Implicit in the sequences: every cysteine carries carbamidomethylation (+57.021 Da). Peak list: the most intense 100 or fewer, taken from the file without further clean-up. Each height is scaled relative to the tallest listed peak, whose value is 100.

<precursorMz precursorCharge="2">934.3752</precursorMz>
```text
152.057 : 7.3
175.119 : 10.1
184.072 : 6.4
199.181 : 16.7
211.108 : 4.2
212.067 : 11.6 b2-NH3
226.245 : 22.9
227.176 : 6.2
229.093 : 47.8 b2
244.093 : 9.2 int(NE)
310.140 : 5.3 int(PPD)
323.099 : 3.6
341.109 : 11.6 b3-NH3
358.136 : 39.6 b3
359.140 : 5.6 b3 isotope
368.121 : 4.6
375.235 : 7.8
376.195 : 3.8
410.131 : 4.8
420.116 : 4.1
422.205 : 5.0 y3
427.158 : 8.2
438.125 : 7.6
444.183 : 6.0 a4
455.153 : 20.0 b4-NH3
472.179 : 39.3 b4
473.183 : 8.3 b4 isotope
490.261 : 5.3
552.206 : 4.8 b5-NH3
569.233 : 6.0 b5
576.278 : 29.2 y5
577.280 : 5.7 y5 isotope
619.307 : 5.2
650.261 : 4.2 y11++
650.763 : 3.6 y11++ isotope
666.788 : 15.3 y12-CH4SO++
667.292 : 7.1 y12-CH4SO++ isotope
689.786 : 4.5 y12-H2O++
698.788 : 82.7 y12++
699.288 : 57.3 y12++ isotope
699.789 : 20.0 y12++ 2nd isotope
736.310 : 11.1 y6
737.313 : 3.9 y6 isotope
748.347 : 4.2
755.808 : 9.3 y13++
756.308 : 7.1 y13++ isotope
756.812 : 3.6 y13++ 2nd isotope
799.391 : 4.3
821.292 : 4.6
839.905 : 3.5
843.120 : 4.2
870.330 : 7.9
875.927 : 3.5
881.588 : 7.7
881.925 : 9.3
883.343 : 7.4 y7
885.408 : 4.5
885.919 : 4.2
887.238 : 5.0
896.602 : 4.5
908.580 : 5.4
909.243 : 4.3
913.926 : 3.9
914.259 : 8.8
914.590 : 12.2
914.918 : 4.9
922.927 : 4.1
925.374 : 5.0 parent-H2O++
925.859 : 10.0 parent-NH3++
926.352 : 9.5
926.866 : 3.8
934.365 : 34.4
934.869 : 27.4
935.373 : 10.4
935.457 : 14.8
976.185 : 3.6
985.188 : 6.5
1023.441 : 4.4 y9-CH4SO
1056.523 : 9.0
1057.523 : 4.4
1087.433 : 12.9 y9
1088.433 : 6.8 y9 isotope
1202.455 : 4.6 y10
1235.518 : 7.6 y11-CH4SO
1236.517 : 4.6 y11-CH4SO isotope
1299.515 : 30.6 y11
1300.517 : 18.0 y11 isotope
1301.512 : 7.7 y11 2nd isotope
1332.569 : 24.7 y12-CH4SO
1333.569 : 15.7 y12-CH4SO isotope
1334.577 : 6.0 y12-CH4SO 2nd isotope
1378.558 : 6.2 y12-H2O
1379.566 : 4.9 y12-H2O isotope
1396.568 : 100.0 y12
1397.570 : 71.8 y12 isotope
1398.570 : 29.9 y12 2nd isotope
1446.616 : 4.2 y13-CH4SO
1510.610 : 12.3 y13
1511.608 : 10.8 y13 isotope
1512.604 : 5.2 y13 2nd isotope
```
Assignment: NNENPPDGFM[Oxidation]CPGGW[Dioxidation]K
P(correct): 90%
Modifications: oxidation on M10 and dioxidation on W15 | Formula: C78H110N22O28S2 | Theoretical neutral mass: 1866.7301 Da | Matched intensity: 71% | Protein match: ATP sulfurylase 1, chloroplastic (APS1, Q9LIK9) | Position in protein: 425-440 | Organism: Arabidopsis thaliana | Neutral mass: 1866.736 Da | Stretches of unproven order: G8-F9, P12-G13, G14-K16

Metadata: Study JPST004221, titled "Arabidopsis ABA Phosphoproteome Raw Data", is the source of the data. The sample derives from Arabidopsis thaliana. Experimental condition: strain: Col-0; genotype: wild type; material: shoot; treatment: abscisic acid (ABA); dose: 50 µM; time: 90 min; extract: phosphopeptide enrichment (HAMMOC). Enzyme used for proteolysis: trypsin. Acquisition details: instrument Q Exactive, fragmentation HCD.